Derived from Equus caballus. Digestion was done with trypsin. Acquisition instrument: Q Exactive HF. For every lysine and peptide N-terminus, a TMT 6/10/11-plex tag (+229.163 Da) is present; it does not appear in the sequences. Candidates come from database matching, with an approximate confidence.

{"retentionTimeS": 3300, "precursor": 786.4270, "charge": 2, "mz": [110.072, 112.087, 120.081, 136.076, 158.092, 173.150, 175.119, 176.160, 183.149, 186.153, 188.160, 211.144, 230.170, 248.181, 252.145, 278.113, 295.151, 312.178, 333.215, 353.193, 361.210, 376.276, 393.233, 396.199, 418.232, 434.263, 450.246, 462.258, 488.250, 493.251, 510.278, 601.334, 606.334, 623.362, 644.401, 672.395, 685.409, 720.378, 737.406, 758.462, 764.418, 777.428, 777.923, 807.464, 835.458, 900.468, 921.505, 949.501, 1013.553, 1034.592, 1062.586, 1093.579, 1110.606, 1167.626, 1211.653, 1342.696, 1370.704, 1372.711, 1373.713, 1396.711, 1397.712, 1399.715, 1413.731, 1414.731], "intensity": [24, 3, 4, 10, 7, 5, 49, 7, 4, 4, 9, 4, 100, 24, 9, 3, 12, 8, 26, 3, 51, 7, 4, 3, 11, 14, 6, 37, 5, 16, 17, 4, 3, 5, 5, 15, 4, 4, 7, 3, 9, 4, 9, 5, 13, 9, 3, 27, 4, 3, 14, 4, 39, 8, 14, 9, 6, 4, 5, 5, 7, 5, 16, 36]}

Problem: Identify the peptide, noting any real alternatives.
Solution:
1) MTPLYNLPTHR, 99%

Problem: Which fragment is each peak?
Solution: 110.072 immonium H; 112.087 immonium R-NH3; 136.076 immonium Y; 158.092 y1-NH3; 175.119 y1; 183.149 PL-CO internal; 211.144 PL internal; 230.170 whole tag; 278.113 YN internal; 295.151 y2-NH3; 312.178 y2; 333.215 a1; 361.210 b1; 396.199 y3-NH3; 434.263 a2; 462.258 b2; 488.250 PLYN internal; 493.251 y4-NH3; 510.278 y4; 601.334 PLYNL internal; 606.334 y10^2; 623.362 y5; 644.401 a4; 672.395 b4; 720.378 y6-NH3; 737.406 y6; 777.428 precursor-H2O^2; 777.923 precursor-NH3^2; 807.464 a5; 835.458 b5; 900.468 y7; 921.505 a6; 949.501 b6; 1013.553 y8; 1034.592 a7; 1062.586 b7; 1093.579 y9-NH3; 1110.606 y9; 1211.653 y10

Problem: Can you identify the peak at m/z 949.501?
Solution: The identity of the m/z 949.501 peak is b6: the first 6 residues (MTPLYN), charge 1+.

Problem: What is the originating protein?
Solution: Ryanodine receptor 1 (RYR1, A0A3Q2ID92), residues 3639 to 3649.

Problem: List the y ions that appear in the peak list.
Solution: y1, y2, y4, y5, y6, y7, y8, y9 and y10.